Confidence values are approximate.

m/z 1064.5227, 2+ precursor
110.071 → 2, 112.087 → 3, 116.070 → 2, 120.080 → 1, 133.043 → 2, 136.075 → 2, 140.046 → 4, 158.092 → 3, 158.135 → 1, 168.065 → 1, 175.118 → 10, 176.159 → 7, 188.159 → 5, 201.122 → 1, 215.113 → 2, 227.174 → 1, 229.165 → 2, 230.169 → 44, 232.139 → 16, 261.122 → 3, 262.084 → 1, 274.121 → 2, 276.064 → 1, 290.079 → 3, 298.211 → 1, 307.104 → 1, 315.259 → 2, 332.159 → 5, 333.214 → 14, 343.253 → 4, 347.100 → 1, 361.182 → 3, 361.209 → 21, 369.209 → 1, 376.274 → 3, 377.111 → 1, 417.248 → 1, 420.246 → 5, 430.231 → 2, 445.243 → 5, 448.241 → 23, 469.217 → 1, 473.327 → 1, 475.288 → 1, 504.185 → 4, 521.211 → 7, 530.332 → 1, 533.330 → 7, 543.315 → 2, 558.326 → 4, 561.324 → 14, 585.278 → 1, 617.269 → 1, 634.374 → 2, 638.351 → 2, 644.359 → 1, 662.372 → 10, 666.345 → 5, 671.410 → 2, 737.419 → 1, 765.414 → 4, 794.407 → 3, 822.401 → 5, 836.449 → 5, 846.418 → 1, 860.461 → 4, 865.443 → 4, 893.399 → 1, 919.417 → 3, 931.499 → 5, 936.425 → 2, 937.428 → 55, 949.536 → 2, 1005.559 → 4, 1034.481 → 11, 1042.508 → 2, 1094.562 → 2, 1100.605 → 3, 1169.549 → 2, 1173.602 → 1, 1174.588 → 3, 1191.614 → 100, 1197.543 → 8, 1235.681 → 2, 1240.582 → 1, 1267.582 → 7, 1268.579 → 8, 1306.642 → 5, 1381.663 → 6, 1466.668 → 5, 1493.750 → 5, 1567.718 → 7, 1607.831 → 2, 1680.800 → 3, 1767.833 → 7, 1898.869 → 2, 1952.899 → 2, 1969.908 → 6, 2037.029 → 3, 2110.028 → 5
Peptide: (tmt)-MSLTC(cam)DPYALIIC(cam)EGR
ID confidence: 0.99
Close rivals: none close
Modified residues: a TMT 6/10/11-plex tag on the N-terminus, carbamidomethylation on C5 and carbamidomethylation on C13
Elemental formula: C88[13C]4H151N22[15N]O28S3
Share of listed intensity explained: 80%
Bonds covered: 14 of 15
From protein: Calpain-6 (NEMVEDRAFT_v1g191580, A7SN59)
Species: Nematostella vectensis
Measured neutral mass: 2127.031 Da
Order not shown by the fragments: none
Annotation:
y1 +R 175.12
y2 +G 232.14
y3 +E 361.18
y4 +C(cam) 521.21
y7 +LII 860.46
y8 +A 931.50
y9 +Y 1094.56
y10 +P 1191.61
y11 +D 1306.64
y12 +C(cam) 1466.67
y13 +T 1567.72
y14 +L 1680.80
b1 +(tmt)-M 361.21
b2 +S 448.24
b3 +L 561.32
b4 +T 662.37
b5 +C(cam) 822.40
b6 +D 937.43
b7 +P 1034.48
b8 +Y 1197.54
b9 +A 1268.58
b10 +L 1381.66
b12 +II 1607.83
y1-NH3 158.09
y2-NH3 215.11
y4-NH3 504.19
y5-NH3 617.27
y10-H2O 1173.60
y10-NH3 1174.59
b2-H2O 430.23
b3-H2O 543.32
b4-H2O 644.36
b6-H2O 919.42
a1 333.21
a2 420.25
a3 533.33
a4 634.37
a5 794.41
a8 1169.55
a9 1240.58
int. SL 201.12
int. LI 227.17
int. PY 261.12
int. TC(cam) 262.08
int. IC(cam) 274.12
int. C(cam)D 276.06
int. C(cam)E 290.08
int. ALI 298.21
int. PYA 332.16
int. C(cam)EG 347.10
int. TC(cam)D 377.11
int. PYAL 445.24
int. PYALI 558.33
int. PYALII 671.41
imm R-NH3 112.09
imm C(cam) 133.04
imm Y 136.08
tag ion 230.17

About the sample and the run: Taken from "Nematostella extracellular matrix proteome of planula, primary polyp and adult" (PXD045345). Sample source (organism): Nematostella vectensis. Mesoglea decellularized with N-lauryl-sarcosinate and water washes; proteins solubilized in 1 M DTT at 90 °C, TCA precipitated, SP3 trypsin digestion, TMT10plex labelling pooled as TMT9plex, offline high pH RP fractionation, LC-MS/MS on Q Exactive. Sample details: material: decellularized mesoglea (extracellular matrix). Digested with trypsin. Analysis was carried out on Q Exactive.